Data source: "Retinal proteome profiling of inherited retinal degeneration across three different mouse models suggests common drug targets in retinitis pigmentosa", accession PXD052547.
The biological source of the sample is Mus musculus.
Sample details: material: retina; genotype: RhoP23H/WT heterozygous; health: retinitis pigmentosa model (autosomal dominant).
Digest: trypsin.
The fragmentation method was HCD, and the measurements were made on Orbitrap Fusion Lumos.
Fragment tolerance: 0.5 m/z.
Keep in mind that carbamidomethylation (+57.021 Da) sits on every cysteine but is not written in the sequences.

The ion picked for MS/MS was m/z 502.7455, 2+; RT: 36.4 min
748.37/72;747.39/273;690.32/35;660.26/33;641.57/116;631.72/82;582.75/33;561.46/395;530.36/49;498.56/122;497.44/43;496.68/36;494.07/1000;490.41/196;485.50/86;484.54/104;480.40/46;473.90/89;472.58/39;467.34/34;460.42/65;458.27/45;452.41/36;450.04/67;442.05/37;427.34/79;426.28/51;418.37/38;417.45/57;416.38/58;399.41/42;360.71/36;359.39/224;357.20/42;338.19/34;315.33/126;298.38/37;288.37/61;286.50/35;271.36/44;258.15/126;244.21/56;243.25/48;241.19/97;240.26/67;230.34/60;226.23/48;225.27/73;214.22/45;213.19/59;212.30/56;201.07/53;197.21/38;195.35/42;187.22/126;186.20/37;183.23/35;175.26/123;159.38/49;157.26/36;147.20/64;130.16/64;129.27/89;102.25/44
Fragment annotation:
- 175.26: y(1)
- 288.37: y(2)
- 359.39: y(3)
- 490.41: y(4)
- 561.46: y(5)
- 747.39: y(7)
- 258.15: b(2)
- 315.33: b(3)
- 157.26: y(1)-H2O
- 240.26: b(2)-H2O
- 241.19: b(2)-NH3
- 426.28: b(4)-H2O
- 427.34: b(4)-NH3
- 494.07: prec-H2O²⁺
- 748.37: y(7) 13C
Putative IDs:
- QEGEAMALR - confident
Modifications: none; Elemental formula: C40H69N13O15S; Theoretical neutral mass: 1003.4757 Da; Error: +0.8 ppm; Share of listed intensity explained: 52%; Cleavages seen: 7 of 8; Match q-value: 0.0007; Source protein: Rootletin (Crocc, Q8CJ40); Residues: 1816-1824; Measured neutral mass: 1003.476 Da